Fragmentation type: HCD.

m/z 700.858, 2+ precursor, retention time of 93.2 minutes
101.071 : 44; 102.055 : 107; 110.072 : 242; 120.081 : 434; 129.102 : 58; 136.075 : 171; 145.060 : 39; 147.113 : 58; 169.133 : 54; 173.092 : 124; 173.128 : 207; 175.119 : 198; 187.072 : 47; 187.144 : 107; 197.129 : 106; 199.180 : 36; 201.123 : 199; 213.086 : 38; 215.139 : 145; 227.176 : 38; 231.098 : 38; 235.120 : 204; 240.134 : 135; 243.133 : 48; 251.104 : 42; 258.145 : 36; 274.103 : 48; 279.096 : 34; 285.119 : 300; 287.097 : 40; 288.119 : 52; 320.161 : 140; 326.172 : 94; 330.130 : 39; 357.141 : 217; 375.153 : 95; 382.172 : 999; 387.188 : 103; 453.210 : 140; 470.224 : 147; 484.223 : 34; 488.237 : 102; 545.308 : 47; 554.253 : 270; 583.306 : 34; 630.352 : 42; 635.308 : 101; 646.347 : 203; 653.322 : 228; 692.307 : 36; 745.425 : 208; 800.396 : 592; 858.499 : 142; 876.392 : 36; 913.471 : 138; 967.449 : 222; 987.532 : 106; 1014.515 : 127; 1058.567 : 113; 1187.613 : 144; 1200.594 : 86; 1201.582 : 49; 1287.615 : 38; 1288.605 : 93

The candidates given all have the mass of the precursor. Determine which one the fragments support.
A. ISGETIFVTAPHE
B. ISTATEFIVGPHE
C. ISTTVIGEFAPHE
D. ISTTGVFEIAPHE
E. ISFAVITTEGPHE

ISGETIFVTAPHE, candidate A. Matched b and y fragment ions: 14 for A, 6 for B, 6 for C, 6 for D and 5 for E.

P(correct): 0.99
Explained peaks: E immonium at 102.055 | H immonium at 110.072 | F immonium at 120.081 | int. SG at 145.060 | int. TA at 173.092 | a2 at 173.128 | int. GE at 187.072 | int. TI-CO at 187.144 | int. TI-H2O at 197.129 | b2 at 201.123 | int. ET-H2O at 213.086 | int. TI at 215.139 | int. ET at 231.098 | int. PH at 235.120 | b3-H2O at 240.134 | b3 at 258.145 | int. SGE at 274.103 | y2 at 285.119 | int. GET at 288.119 | int. SGET at 375.153 | y3 at 382.172 | b4 at 387.188 | y4 at 453.210 | b5-H2O at 470.224 | b5 at 488.237 | y5 at 554.253 | b6-H2O at 583.306 | y6-H2O at 635.308 | y6 at 653.322 | y7 at 800.396 | y8 at 913.471 | y9 at 1014.515 | y11 at 1200.594 | y12 at 1287.615